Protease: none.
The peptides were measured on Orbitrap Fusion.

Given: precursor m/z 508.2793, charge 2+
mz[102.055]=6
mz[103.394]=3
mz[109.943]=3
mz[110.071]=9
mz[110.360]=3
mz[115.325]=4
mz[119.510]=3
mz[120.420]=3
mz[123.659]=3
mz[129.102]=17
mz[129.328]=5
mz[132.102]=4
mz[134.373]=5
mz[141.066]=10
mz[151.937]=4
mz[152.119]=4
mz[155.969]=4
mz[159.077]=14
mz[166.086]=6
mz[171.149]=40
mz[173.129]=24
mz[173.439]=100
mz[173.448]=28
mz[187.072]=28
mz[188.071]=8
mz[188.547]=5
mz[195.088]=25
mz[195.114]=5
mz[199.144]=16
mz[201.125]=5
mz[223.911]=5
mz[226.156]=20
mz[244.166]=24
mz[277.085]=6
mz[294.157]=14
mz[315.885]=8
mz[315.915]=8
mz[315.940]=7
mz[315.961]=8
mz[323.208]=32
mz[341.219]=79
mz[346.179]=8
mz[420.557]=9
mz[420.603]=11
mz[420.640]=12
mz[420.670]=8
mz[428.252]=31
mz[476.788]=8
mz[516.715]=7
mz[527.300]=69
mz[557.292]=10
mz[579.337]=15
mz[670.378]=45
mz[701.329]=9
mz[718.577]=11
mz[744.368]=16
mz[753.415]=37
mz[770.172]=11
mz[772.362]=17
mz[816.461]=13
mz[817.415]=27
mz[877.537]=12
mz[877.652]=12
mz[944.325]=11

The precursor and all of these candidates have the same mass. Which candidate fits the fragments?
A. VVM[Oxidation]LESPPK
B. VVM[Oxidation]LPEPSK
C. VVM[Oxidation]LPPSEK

Answer: A (VVM[Oxidation]LESPPK). Tally of matched b and y ions: 8 for A, 5 for B and 5 for C.

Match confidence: 99%
Interpreted peaks: 102.055 is imm E | 129.102 is y1-H2O | 171.149 is a2 | 199.144 is b2 | 226.156 is y2-H2O | 244.166 is y2 | 323.208 is y3-H2O | 341.219 is y3 | 346.179 is b3 | 428.252 is y4 | 557.292 is y5 | 670.378 is y6 | 753.415 is y7-CH4SO | 817.415 is y7